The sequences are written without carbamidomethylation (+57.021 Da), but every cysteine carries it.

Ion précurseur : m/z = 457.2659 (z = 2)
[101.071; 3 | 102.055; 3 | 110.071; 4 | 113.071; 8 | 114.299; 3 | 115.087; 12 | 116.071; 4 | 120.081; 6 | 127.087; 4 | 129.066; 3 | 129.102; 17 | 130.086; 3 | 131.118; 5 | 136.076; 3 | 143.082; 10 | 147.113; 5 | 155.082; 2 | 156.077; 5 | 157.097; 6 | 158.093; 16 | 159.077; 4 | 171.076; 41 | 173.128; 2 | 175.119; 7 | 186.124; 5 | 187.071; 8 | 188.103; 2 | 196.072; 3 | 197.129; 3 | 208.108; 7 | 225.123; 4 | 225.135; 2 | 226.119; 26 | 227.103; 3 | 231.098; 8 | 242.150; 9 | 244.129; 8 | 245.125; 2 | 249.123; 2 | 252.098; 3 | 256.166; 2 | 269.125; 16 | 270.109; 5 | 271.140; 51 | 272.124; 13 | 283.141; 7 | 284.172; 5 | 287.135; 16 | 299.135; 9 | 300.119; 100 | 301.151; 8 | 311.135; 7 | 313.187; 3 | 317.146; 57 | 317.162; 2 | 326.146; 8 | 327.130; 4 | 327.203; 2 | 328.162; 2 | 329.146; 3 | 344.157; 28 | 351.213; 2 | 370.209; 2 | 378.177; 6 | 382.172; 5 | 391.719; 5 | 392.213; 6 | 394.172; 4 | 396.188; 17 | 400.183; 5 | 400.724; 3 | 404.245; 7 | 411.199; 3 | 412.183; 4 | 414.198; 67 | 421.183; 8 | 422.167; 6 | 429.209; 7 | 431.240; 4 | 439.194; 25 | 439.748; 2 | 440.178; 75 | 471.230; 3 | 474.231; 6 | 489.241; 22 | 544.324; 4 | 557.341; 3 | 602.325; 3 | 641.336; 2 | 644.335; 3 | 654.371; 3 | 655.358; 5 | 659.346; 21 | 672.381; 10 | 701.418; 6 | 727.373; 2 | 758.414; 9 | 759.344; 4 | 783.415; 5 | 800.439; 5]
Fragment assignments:
147.11  y1+
284.17  y2+
431.24  y3+
544.32  y4+
672.38  y5+
800.44  y6+
400.72  y6++
242.15  b2+
370.21  b3+
129.10  y1-H2O+
130.09  y1-NH3+
655.36  y5-NH3+
783.42  y6-NH3+
392.21  y6-NH3++
225.12  b2-NH3+
101.07  imm. Q
110.07  imm. H
120.08  imm. F
Suggested sequence: IQQLFHK, probability 0.90
Modifications: none; Chemical formula: C43H68N12O10; Monoisotopic mass: 912.5181 Da; Error: -1.0 ppm; Explained intensity: 10%; Bond coverage: 6 of 6; Protein match: Angiopoietin-related protein 4 (ANGPTL4, Q9BY76); Organism: Homo sapiens; Observed mass: 912.517 Da; Residues whose order the peaks leave open: none

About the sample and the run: This sample is of Homo sapiens origin. Cleaved with trypsin. MS/MS on Orbitrap Fusion Lumos, fragmentation by HCD.